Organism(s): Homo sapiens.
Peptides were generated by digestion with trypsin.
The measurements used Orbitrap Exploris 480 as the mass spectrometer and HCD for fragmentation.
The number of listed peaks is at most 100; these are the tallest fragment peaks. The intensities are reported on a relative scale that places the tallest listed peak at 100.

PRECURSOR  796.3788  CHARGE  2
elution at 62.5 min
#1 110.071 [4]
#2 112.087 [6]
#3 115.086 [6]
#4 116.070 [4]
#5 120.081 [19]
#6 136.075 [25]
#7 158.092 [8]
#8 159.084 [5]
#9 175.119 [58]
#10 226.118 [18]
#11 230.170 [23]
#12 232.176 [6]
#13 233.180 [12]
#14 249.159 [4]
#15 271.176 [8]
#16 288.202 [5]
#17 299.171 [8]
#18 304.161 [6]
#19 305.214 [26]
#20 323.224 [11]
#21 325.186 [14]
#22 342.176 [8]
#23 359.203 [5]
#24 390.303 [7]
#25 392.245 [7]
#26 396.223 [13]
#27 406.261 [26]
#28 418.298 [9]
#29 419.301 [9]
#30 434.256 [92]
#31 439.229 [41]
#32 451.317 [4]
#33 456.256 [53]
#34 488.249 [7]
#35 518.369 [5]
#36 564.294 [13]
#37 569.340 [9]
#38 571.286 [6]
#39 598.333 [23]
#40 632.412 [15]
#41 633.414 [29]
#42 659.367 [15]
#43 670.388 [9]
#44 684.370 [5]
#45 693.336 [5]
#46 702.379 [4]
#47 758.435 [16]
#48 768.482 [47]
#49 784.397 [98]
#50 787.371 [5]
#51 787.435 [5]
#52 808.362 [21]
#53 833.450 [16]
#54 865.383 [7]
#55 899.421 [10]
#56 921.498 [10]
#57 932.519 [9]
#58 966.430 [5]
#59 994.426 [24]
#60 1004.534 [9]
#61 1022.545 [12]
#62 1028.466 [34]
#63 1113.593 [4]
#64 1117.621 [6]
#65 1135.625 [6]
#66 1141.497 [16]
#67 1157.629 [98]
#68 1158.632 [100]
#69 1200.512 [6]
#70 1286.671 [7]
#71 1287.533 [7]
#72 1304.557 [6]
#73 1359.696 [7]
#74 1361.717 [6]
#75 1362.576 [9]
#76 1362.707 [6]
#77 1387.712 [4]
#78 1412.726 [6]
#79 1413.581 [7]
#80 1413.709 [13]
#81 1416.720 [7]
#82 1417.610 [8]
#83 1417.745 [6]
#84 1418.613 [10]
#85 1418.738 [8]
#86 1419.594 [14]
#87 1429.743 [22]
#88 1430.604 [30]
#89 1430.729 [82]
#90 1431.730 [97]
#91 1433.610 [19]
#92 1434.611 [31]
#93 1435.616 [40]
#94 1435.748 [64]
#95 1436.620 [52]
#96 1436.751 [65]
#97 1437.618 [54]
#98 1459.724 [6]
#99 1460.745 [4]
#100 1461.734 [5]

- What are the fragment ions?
  175.12: y1+; 288.20: y2+; 598.33: y4+; 784.40: y6+; 899.42: y7+; 1028.47: y8+; 1200.51: y10+; 392.25: b1+; 564.29: b3+; 693.34: b4+; 808.36: b5+; 865.38: b6+; 994.43: b7+; 1141.50: b8+; 1304.56: b9+; 158.09: y1-NH3+; 271.18: y2-NH3+; 1287.53: b9-NH3+; 966.43: a7+; 787.37: parent-H2O++; 112.09: imm(R-NH3); 120.08: imm(F); 136.08: imm(Y); 305.21: tag ion

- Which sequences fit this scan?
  {"[TMTpro]-SGN[Deamidated]EN[Deamidated]GEFYLR": 0.98}